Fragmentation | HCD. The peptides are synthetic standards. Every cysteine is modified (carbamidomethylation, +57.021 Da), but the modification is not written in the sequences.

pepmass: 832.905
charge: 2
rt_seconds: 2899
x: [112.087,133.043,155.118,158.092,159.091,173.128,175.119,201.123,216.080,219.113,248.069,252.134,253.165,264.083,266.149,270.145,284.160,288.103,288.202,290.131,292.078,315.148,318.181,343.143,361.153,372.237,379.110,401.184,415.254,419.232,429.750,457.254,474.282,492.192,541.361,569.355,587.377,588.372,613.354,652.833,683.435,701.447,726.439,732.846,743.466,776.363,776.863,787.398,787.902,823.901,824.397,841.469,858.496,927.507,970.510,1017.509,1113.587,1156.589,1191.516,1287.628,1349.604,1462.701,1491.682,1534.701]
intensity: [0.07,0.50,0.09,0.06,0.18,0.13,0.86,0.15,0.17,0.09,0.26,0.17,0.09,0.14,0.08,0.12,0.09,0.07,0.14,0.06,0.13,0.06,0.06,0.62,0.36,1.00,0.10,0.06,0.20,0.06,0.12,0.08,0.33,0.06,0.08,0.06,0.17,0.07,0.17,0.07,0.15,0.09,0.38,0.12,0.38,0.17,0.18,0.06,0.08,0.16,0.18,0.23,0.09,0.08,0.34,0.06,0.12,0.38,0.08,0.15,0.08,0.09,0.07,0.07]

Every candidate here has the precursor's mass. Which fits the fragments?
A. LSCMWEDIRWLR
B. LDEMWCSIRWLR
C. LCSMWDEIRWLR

A - LSCMWEDIRWLR.

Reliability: 99%
Fragment ions: 175.119 is y1, 288.202 is y2, 474.282 is y3, 743.466 is y5, 858.496 is y6, 429.750 is y6^2+, 652.833 is y9^2+, 732.846 is y10^2+, 776.363 is y11^2+, 201.123 is b2, 361.153 is b3, 492.192 is b4, 1191.516 is b9, 158.092 is y1-NH3, 457.254 is y3-NH3, 613.354 is y4-NH3, 726.439 is y5-NH3, 841.469 is y6-NH3, 970.510 is y7-NH3, 1156.589 is y8-NH3, 1287.628 is y9-NH3, 1534.701 is y11-NH3, 343.143 is b3-H2O, 173.128 is a2, 823.901 is parent-H2O^2+, 824.397 is parent-NH3^2+, 248.069 is internal SC, 264.083 is internal CM-CO, 292.078 is internal CM, 379.110 is internal SCM, 569.355 is internal IRWL, 112.087 is imm R-NH3, 133.043 is imm C(cam), 159.091 is imm W, 776.863 is y11^2+ isotope